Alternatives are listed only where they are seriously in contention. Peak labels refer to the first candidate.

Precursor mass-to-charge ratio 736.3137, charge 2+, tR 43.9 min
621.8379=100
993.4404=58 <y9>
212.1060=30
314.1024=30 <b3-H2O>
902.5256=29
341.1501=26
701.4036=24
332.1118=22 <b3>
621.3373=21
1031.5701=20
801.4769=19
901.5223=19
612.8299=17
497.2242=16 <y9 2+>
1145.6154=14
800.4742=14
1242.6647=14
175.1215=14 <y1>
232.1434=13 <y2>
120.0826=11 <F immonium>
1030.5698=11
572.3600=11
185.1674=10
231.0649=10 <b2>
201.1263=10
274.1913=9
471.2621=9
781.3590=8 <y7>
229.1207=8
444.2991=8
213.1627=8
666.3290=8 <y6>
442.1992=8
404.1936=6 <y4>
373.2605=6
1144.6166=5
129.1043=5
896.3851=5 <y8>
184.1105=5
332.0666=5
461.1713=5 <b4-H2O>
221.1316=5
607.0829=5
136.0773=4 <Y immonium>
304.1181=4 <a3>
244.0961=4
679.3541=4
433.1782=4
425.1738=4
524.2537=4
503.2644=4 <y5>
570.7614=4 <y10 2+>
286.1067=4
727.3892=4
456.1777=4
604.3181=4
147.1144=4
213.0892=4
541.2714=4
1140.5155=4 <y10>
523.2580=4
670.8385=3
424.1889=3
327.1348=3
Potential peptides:
1. DDTFPDDYVGDGR (99%)
Formula: C62H86N16O26
Calculated mass: 1470.5899 Da
Precursor error: +15.6 ppm
Share of listed intensity explained: 30%
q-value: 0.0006
Species: Brochothrix thermosphacta
Residues whose order the peaks leave open: G10-D11
Apparently also in the isolation window: IDPNETVEQAVVR, charge 2, m/z 735.39; its peaks: b2 229.1207, y2 274.1913, y3 373.2605, y4 444.2991, y5 572.3600, y6 701.4036, y7 800.4742, y8 901.5223, y9 1030.5698, y10 1144.6166

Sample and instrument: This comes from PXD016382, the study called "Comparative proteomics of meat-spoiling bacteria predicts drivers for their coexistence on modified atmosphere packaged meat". Experimental condition: material: bacterial cells; medium: meat simulation medium; time: exponential growth phase. Proteolysis: trypsin. The instrument was Q Exactive HF-X, and the fragmentation method was HCD.